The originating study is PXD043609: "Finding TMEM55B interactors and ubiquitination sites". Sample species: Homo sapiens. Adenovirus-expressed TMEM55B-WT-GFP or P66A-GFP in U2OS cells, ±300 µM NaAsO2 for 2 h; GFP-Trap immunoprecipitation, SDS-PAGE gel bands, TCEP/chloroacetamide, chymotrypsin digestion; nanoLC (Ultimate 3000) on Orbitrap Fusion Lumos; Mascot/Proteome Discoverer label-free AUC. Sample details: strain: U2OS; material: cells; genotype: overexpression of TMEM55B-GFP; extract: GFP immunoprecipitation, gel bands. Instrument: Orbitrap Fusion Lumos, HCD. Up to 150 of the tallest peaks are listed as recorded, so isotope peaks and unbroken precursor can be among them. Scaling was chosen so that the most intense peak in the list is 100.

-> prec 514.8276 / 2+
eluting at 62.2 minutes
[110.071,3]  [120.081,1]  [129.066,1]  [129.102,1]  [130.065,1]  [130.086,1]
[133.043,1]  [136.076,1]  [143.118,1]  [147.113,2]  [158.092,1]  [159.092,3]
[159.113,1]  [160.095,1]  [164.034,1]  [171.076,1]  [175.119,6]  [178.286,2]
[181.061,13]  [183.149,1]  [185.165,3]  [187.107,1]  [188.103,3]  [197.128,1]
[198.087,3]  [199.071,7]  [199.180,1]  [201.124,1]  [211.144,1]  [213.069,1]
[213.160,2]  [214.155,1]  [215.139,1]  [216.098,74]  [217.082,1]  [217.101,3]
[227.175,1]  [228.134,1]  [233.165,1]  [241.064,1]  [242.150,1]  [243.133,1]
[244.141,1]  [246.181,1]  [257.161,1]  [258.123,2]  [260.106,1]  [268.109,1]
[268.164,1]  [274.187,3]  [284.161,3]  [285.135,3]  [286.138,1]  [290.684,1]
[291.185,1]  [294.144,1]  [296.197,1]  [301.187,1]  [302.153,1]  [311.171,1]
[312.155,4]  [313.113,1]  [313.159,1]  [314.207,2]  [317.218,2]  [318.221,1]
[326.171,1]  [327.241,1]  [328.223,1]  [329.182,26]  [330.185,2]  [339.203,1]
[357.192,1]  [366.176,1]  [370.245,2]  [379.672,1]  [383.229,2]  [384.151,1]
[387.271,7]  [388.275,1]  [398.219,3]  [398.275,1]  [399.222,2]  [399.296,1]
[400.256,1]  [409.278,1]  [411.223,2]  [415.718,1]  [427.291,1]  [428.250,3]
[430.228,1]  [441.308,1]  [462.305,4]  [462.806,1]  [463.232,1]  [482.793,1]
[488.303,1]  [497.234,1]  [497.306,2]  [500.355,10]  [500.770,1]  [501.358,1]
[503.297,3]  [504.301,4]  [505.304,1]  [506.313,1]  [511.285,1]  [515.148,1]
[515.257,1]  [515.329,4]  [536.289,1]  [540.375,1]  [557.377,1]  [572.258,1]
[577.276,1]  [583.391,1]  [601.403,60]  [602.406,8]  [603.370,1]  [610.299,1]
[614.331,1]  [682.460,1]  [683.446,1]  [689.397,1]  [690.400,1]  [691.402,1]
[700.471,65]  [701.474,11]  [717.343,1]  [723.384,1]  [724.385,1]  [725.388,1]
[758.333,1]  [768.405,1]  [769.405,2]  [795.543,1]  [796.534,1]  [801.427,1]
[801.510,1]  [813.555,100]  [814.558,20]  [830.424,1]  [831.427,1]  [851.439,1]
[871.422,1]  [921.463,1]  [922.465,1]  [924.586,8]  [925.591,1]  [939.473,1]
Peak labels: y1 = 175.119 | y2 = 274.187 | y3 = 387.271 | y4 = 500.355 | y5 = 601.403 | y6 = 700.471 | y7 = 813.555 | b2 = 216.098 | b3 = 329.182 | b4 = 428.250 | y1-NH3 = 158.092 | y2-NH3 = 257.161 | y3-NH3 = 370.245 | y5-H2O = 583.391 | y6-H2O = 682.460 | y6-NH3 = 683.446 | y7-H2O = 795.543 | y7-NH3 = 796.534 | y7-H2O^2 = 398.275 | y8-NH3 = 924.586 | y8-H2O^2 = 462.305 | b2-H2O = 198.087 | b2-NH3 = 199.071 | b3-H2O = 311.171 | b3-NH3 = 312.155 | b4-NH3 = 411.223 | b5-H2O = 511.285 | a2 = 188.103 | a3 = 301.187 | a4 = 400.256 | internal LV-CO = 185.165 | internal TL-H2O = 197.128 | internal LL-CO = 199.180 | internal VT = 201.124 | internal LV = 213.160 | internal QL-CO = 214.155 | internal TL = 215.139 | internal LL = 227.175 | internal QL = 242.150 | internal LVT-H2O = 296.197 | internal LVT = 314.207 | internal TLL = 328.223 | internal LVTL = 427.291 | b2 iso1 = 217.101 | b3-NH3 iso1 = 313.159 | b3 iso1 = 330.185 | y3 iso1 = 388.275 | y8-H2O^2 iso1 = 462.806 | y4 iso1 = 501.358 | y5 iso1 = 602.406 | y6 iso1 = 701.474 | y7 iso1 = 814.558 | y8-NH3 iso1 = 925.591
Call: SQLVTLLVR
Confidence in the match: 99%
Also possible: nothing close
Modifications: none | Elemental formula: C46H85N13O13 | Monoisotopic mass: 1027.6390 Da | Matched intensity: 80% | Cleavages seen: 7 of 8 | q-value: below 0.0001 | Protein match: H(+)/Cl(-) exchange transporter 6 (CLCN6, P51797) | Protein positions: 748-756 | Taxon: Homo sapiens | Measured neutral mass: 1027.641 Da | Stretches of unproven order: S1-Q2